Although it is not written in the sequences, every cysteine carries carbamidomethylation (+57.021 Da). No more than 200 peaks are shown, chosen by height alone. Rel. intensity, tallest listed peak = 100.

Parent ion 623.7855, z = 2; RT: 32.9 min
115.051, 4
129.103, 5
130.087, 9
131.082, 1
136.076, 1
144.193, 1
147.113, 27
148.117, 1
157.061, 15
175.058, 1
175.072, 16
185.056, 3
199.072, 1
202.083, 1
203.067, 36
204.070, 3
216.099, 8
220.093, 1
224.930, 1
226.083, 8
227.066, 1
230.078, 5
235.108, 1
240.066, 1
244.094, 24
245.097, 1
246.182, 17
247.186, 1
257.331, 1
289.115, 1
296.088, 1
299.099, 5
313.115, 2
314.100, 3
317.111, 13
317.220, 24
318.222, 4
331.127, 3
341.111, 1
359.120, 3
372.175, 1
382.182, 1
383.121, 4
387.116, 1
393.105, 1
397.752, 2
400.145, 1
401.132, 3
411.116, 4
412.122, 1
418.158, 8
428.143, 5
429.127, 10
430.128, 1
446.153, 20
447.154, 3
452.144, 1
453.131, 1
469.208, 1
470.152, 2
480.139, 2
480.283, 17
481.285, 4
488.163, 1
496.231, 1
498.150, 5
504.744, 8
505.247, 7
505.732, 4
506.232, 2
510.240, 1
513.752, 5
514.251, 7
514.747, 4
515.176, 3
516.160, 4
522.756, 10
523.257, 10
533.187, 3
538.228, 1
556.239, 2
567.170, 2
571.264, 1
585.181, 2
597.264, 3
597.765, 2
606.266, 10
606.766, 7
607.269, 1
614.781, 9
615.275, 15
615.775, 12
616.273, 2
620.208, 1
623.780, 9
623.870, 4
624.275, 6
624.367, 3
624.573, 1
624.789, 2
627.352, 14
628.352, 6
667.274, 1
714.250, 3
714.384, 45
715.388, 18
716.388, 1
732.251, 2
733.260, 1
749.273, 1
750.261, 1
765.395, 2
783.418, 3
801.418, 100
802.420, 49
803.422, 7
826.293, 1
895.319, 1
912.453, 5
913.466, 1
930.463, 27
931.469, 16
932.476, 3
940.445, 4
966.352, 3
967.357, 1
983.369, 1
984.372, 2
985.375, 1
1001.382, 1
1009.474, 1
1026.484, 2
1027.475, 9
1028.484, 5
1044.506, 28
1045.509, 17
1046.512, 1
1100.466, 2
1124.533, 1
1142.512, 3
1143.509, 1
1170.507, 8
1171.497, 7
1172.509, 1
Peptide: SN(deam)NESSFYAVK (99%)
Mods: deamidation on N2 | Calculated mass: 1245.5513 Da | Mass error: +4.1 ppm | Organism: Homo sapiens | Observed mass: 1245.556 Da | Order not fixed by the main ion series: S1-N2
Peaks accounted for: 129.103: y1-18; 130.087: y1-17; 136.076: imm Y; 147.113: y1; 148.117: y1 M+1; 175.072: a2; 185.056: b2-18; 202.083: internal N(deam)N-28; 203.067: b2; 204.070: b2 M+1; 216.099: internal NE-28; 226.083: internal NE-18; 230.078: internal N(deam)N; 235.108: internal SF; 244.094: internal NE; 245.097: internal NE M+1; 246.182: y2; 247.186: y2 M+1; 289.115: a3; 299.099: b3-18; 313.115: internal NES-18; 317.111: b3; 317.220: y3; 318.222: y3 M+1; 331.127: internal NES; 341.111: internal N(deam)NE-18; 359.120: internal N(deam)NE; 418.158: a4; 428.143: b4-18; 429.127: b4-17; 430.128: b4-17 M+1; 446.153: b4; 447.154: b4 M+1; 469.208: internal SFYA; 480.283: y4; 481.285: y4 M+1; 513.752: y9-18^2; 515.176: b5-18; 516.160: b5-17; 522.756: y9^2; 523.257: y9^2 M+1; 533.187: b5; 571.264: y10-18^2; 614.781: precursor-18^2; 615.275: precursor-17^2; 615.775: precursor-17^2 M+1; 616.273: precursor-17^2 M+2; 627.352: y5; 628.352: y5 M+1; 714.384: y6; 715.388: y6 M+1; 716.388: y6 M+2; 749.273: b7-18; 750.261: b7-17; 801.418: y7; 802.420: y7 M+1; 803.422: y7 M+2; 912.453: y8-18; 930.463: y8; 931.469: y8 M+1; 932.476: y8 M+2; 1001.382: b9; 1026.484: y9-18; 1027.475: y9-17; 1028.484: y9-17 M+1; 1044.506: y9; 1045.509: y9 M+1; 1046.512: y9 M+2; 1100.466: b10; 1142.512: y10-17; 1143.509: y10-17 M+1

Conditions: In terms of species, the sample is from Homo sapiens. Proteins were proteolysed with trypsin. Ion dissociation was performed by HCD.